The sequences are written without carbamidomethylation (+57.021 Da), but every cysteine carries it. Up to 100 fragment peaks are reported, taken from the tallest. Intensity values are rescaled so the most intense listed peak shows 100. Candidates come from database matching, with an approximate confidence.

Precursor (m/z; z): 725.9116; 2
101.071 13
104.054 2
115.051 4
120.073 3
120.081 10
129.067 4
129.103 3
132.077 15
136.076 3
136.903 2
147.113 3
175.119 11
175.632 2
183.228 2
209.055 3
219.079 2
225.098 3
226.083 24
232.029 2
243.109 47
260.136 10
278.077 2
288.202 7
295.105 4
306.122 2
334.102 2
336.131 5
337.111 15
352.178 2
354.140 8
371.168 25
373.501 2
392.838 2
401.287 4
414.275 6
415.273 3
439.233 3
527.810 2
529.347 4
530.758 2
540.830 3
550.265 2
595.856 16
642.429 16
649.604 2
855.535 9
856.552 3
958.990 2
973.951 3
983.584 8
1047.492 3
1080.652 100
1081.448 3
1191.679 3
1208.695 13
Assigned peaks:
- y1, 175.119
- y2, 288.202
- y3, 401.287
- y4, 529.347
- y5, 642.429
- y7, 855.535
- y9, 1080.652
- y9++, 540.830
- y10, 1208.695
- b2, 243.109
- b3, 371.168
- y10-NH3, 1191.679
- b2-H2O, 225.098
- b2-NH3, 226.083
- b3-NH3, 354.140
- int. PQNV, 439.233
- immonium Q, 101.071
Match: NQQPQNVLQLLR
ID confidence: 99%
Competing matches: none close
Mods: none
Formula: C62H107N21O19
Theoretical neutral mass: 1449.8052 Da
Backbone bonds with an ion: 8 of 11
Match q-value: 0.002
Measured neutral mass: 1449.809 Da
Residues the ladder does not order: N1-Q2, P4-Q5, N6-V7

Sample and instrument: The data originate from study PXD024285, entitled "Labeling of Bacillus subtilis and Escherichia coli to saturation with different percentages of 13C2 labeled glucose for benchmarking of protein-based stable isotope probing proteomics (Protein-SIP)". The study covers Escherichia coli and Bacillus subtilis subsp. subtilis 6051-HGW. Sample conditions: strain: ATCC 6051; material: cells; medium: Bacillus minimal medium with glucose; treatment: glucose-2-13C labeling; dose: 0% 13C2 glucose (natural abundance). enzyme=trypsin. How were the spectra acquired? On Q Exactive Plus, using HCD.